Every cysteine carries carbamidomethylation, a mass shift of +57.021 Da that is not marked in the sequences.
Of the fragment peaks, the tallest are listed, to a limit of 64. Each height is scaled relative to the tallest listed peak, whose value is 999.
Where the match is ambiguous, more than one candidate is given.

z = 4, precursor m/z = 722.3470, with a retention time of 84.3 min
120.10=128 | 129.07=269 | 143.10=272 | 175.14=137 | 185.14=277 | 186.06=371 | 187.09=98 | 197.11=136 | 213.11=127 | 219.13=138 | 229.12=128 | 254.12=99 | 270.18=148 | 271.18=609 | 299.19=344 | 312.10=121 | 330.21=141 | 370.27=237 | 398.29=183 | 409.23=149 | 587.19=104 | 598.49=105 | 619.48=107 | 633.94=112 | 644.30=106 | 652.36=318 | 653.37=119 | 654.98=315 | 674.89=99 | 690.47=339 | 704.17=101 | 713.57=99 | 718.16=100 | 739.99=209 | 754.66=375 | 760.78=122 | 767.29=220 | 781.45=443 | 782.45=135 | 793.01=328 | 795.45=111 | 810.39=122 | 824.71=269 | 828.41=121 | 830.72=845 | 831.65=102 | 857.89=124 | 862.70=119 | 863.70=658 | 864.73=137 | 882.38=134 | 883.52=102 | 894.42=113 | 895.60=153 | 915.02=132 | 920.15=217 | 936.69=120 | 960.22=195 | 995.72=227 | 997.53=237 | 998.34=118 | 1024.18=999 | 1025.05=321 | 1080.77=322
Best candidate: GAGLVLDTLGAEERDHAAIDDDGWYAR, probability 99%
Mods: none | Molecular formula: C124H188N36O44 | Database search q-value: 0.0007 | Protein: Methionine--tRNA ligase (metG, A0A147I4N8) | Observed mass: 2885.359 Da
Fragment matches: b2 = 129.07, y1 = 175.14, b3 = 186.06, y2-NH3 = 229.12, a4 = 271.18, b4 = 299.19, a5 = 370.27, b5 = 398.29, y3 = 409.23, y5 = 652.36, y5 isotope = 653.37, precursor-H2O 4+ = 718.16, y20 3+ = 754.66, y6 = 767.29, y21 3+ = 793.01, y22 3+ or y14 2+ = 830.72, y23 3+ = 863.70, y7 = 882.38, y15 2+ = 895.60, b19-H2O 2+ = 936.69, y16 2+ = 960.22, y17 2+ = 995.72, y8 = 997.53, y8 isotope = 998.34, y18 2+ = 1024.18, y19 2+ = 1080.77

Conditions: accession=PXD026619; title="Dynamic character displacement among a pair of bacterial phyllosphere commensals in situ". Organisms in this study: Rhizobium sp. Leaf68 and Sphingomonas sp. Leaf257. Proteolysis: trypsin. Precursors were fragmented using HCD; instrument: Orbitrap Fusion. Low-resolution MS/MS; allow 0.5 m/z on fragment masses.